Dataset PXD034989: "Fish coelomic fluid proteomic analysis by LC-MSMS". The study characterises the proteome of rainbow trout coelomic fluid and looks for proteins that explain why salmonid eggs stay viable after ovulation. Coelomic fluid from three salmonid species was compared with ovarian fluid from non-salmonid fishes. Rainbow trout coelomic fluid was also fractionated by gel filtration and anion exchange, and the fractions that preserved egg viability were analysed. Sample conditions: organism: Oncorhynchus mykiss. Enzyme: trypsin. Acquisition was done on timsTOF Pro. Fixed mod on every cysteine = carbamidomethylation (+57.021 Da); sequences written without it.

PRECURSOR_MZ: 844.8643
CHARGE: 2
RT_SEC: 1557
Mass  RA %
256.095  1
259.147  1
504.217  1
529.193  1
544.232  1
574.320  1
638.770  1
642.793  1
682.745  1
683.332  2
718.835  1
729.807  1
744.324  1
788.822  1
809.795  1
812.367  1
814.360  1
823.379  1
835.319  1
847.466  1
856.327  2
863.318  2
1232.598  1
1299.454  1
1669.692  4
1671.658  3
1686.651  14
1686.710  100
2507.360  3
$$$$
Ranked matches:
* SDISCEYMEAEVQK, toss-up, 60%
Observed mass: 1687.714 Da
Ions assigned: 574.32 y5+